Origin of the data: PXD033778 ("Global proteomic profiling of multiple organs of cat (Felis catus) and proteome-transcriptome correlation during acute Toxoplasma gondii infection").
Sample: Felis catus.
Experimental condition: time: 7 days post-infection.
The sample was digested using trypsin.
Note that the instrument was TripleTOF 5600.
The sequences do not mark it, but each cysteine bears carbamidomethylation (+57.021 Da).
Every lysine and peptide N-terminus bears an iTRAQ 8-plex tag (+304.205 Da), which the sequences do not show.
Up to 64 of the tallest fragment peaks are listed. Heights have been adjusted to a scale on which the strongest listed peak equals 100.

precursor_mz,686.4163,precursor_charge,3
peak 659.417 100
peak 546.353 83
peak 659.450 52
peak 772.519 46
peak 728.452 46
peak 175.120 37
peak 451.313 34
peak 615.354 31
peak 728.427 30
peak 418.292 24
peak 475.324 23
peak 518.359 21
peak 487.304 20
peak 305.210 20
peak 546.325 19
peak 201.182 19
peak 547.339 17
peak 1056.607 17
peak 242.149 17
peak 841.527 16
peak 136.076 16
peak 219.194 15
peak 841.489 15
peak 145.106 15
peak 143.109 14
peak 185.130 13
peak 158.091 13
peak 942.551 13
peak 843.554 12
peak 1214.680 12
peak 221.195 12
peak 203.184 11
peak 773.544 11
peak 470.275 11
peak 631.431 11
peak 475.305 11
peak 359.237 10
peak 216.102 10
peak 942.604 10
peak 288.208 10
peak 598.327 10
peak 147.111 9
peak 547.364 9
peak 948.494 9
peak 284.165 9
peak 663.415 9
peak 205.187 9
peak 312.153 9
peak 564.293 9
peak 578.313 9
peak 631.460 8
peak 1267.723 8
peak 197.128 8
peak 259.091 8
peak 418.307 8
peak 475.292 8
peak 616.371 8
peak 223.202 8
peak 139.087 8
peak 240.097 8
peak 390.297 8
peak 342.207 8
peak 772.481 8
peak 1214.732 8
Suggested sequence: LGALLAGTNTLLQQALR
Match confidence: very strong
Calculated mass: 2056.2311 Da
Error: -2.0 ppm
Explained intensity: 50%
Taxon: Felis catus
Order taken from the database: G7-T8, N9-T10
Annotated peaks: y1-17 at 158.091; y1 at 175.120; internal LQ at 242.149; y2 at 288.208; tag ion at 305.210; y3-17 at 342.207; y3 at 359.237; a1 at 390.297; b1 at 418.292; y4-17 at 470.275; b2 at 475.324; y4 at 487.304; a3 at 518.359; b3 at 546.353; y5-17 at 598.327; y5 at 615.354; b4 at 659.450; y6 at 728.452; b5 at 772.519; y7 at 841.527; b6 at 843.554; y9 at 1056.607; y11 at 1214.680; y12-18 at 1267.723